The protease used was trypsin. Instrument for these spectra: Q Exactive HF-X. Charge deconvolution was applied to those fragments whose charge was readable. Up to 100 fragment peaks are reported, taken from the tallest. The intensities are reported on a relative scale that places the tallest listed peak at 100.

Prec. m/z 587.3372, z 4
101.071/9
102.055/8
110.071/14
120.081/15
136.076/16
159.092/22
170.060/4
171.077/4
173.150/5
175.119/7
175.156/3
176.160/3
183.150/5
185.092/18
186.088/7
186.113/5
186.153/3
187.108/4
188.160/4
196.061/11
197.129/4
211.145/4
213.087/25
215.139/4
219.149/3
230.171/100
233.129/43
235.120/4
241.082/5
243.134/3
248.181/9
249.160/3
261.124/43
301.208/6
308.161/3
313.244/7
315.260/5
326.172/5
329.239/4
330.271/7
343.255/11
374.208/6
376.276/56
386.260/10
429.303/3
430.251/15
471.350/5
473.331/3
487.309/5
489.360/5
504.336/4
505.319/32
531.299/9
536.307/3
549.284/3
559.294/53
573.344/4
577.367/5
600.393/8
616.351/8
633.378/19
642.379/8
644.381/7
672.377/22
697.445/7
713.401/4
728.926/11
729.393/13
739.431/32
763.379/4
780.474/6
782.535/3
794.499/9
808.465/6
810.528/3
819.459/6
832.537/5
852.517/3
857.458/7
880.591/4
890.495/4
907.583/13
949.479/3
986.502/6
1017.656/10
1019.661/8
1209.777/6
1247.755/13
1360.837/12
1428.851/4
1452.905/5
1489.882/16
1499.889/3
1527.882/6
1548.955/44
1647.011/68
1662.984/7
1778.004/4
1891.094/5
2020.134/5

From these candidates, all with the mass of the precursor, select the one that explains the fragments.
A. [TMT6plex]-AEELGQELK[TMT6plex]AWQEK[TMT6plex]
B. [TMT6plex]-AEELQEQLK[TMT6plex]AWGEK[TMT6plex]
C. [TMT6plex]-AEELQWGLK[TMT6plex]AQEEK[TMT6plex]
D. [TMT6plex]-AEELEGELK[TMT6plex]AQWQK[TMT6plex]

Result: A, [TMT6plex]-AEELGQELK[TMT6plex]AWQEK[TMT6plex].

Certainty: near certain, 99%
Ions assigned: 101.071 -> imm Q, 102.055 -> imm E, 159.092 -> imm W, 230.171 -> intact tag, 301.208 -> b1, 376.276 -> y1, 430.251 -> b2, 487.309 -> y2-H2O, 505.319 -> y2, 531.299 -> a3, 559.294 -> b3, 600.393 -> int. ELK[TMT6plex], 616.351 -> y3-NH3, 633.378 -> y3, 644.381 -> a4, 672.377 -> b4, 728.926 -> b9^2+, 729.393 -> b5, 819.459 -> y4, 857.458 -> b6, 890.495 -> y5, 986.502 -> b7, 1247.755 -> y6, 1360.837 -> y7, 1489.882 -> y8, 1499.889 -> a10, 1527.882 -> b10